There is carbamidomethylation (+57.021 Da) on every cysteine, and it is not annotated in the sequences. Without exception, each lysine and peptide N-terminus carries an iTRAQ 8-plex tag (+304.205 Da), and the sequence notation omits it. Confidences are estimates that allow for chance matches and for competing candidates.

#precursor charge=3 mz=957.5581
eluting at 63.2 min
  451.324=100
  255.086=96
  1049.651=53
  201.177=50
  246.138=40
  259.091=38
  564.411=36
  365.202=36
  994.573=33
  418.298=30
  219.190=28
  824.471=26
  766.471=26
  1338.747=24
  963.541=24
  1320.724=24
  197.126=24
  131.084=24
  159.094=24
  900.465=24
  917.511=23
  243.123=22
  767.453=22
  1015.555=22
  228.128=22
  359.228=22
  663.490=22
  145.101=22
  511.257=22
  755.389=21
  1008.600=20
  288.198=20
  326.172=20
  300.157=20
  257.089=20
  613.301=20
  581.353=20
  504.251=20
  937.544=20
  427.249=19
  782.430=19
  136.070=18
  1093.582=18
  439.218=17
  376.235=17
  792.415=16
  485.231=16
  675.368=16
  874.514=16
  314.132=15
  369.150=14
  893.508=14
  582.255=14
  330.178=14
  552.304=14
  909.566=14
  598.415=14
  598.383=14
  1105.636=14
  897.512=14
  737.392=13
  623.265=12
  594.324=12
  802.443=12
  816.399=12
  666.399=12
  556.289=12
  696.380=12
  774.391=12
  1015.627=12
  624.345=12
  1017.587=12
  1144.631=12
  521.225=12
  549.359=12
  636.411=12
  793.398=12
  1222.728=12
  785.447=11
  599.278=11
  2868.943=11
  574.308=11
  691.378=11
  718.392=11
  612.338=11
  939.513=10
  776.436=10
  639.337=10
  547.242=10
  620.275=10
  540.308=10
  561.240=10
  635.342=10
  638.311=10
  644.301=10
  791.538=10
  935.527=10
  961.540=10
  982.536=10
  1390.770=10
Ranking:
1) LYWGIAADGSVVISDDLQVIK	0.90
Modified residues: only the fixed ones
Formula: C118[13C]14H212N30[15N]2O38
Precursor neutral mass: 2869.652 Da
Order taken from the database: A7-L17
Identified fragments:
451.324: y1 +K
564.411: y2 +I
663.490: y3 +V
791.538: y4 +Q
418.298: b1 +L
581.353: b2 +Y
767.453: b3 +W
824.471: b4 +G
937.544: b5 +I
1008.600: b6 +A
1015.555: y17-NH3++
1320.724: b10-H2O
909.566: a5
159.094: W immonium

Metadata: Sampled organism(s): Arachis hypogaea. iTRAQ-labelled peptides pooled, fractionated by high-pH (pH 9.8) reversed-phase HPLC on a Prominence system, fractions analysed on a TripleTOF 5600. Recorded for this sample: run type: fraction series; material: shell; extract: high-pH reversed-phase peptide fraction; itraq channels: mixed treatment conditions. Digest: trypsin. The peptides were measured on TripleTOF 5600.